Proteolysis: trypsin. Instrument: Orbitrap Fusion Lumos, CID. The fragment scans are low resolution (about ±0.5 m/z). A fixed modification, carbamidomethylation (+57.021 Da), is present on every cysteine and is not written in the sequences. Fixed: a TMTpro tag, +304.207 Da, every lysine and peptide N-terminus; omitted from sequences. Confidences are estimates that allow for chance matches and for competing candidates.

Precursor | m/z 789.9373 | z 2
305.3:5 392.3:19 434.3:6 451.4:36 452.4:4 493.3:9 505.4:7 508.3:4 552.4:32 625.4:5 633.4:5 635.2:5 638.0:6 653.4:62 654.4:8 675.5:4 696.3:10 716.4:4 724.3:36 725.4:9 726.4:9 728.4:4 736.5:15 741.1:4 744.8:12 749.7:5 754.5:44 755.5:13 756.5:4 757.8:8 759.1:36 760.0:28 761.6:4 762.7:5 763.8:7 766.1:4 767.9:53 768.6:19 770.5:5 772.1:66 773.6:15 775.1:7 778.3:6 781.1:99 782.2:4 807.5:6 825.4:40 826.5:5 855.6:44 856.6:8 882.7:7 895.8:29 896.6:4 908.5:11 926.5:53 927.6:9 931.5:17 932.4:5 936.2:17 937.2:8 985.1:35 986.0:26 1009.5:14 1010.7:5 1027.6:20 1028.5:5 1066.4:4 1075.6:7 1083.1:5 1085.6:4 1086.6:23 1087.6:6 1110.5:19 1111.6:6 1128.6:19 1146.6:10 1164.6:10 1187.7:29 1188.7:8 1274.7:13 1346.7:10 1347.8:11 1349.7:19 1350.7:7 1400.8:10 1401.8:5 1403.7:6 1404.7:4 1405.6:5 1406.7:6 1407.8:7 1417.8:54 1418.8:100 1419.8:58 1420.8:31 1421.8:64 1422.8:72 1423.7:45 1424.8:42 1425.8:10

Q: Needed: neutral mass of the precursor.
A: Computed: 1577.860 Da. Method: (m/z − 1.00728) × 2.

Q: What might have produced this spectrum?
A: STCATTTTK 0.99

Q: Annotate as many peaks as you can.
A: {"451.4": "y1", "552.4": "y2", "653.4": "y3", "754.5": "y4", "855.6": "y5", "1086.6": "y7", "1187.7": "y8", "392.3": "b1", "493.3": "b2", "724.3": "b4", "825.4": "b5", "1027.6": "b7", "1128.6": "b8", "434.3": "y1-NH3", "736.5": "y4-H2O", "807.5": "b5-H2O", "908.5": "b6-H2O", "1009.5": "b7-H2O", "1110.5": "b8-H2O", "625.4": "a3", "926.5": "y6 or b6", "781.1": "precursor-H2O(2+)", "452.4": "y1 13C", "654.4": "y3 13C", "725.4": "b4 13C", "755.5": "y4 13C", "826.5": "b5 13C", "856.6": "y5 13C", "1010.7": "b7-H2O 13C", "1028.5": "b7 13C", "1087.6": "y7 13C", "1111.6": "b8-H2O 13C", "1188.7": "y8 13C"}

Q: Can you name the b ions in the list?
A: b1, b2, b4, b5, b7 and b8.

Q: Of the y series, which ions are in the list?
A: y1, y2, y3, y4, y5, y7 and y8.

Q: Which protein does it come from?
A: Shroom family member 3 (Shroom3, A0ABK0LXV9), residues 693 to 701.

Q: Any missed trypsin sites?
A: None.